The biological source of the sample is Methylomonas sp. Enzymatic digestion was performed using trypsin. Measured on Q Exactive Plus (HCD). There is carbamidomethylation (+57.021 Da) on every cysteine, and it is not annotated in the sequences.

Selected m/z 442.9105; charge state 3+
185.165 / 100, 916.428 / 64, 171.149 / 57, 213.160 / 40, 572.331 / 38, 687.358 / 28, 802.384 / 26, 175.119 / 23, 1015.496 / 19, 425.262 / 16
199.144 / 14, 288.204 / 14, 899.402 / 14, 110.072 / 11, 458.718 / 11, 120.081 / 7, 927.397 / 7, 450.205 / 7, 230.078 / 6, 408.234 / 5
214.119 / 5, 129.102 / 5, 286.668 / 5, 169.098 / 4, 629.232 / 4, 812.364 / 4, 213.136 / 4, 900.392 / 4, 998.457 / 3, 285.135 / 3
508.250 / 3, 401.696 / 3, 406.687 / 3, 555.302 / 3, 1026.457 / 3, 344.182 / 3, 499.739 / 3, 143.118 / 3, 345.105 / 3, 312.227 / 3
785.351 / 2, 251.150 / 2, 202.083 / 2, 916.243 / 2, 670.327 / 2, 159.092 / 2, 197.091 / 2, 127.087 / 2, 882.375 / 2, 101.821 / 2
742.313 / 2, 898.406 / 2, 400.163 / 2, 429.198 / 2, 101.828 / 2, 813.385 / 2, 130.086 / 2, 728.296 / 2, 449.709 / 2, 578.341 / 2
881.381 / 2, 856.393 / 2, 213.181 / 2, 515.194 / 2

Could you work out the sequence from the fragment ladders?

In neutral form, the 3+ precursor at m/z 442.9105 has a mass of 1325.710 Da.

y series, read from the C-terminus, beginning at water plus a proton (19.018):
y1 175.119: +156.101 = R
y2 288.204: +113.085 = L/I
y3 425.262: +137.058 = H
y4 572.331: +147.069 = F
y5 687.358: +115.027 = D
y6 802.384: +115.026 = D
y7 916.428: +114.044 = N
y8 1015.496: +99.068 = V
Subtract the last y ion from the whole peptide (MH+): 311.22 = unidentified residues

b ladder from the N-terminus, baseline proton = 1.007:
b2 213.160: +212.153 = a mass that would fit L/I + V
b3 312.227: +99.067 = V

Result: <212.153>VVNDDFHLR, incomplete where a mass is shown. Read L as L or I.

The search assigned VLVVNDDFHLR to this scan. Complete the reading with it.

The gap of 212.153 is VL, calculated 212.152.
Total: 1325.709 Da calculated, 1325.710 Da from the precursor.

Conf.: almost certain, 99%
Annotation:
- imm(H), 110.07
- imm(F), 120.08
- int(VV-CO), 171.15
- y(1)+, 175.12
- a(2)+, 185.17
- int(VV), 199.14
- int(ND-CO), 202.08
- y(3)++, 213.14
- b(2)+, 213.16
- int(VN), 214.12
- int(ND), 230.08
- int(HL), 251.15
- int(FH), 285.14
- y(4)++, 286.67
- y(2)+, 288.20
- b(3)+, 312.23
- y(5)++, 344.18
- int(NDD), 345.11
- int(DFH), 400.16
- y(6)++, 401.70
- y(3)-NH3+, 408.23
- y(3)+, 425.26
- y(7)-H2O++, 449.71
- y(7)-NH3++, 450.21
- y(7)++, 458.72
- y(8)-NH3++, 499.74
- y(8)++, 508.25
- y(4)-NH3+, 555.30
- y(4)+, 572.33
- y(5)-NH3+, 670.33
- y(5)+, 687.36
- y(6)-NH3+, 785.35
- y(6)+, 802.38
- y(7)-NH3+, 899.40
- y(7)+, 916.43
- y(8)+, 1015.50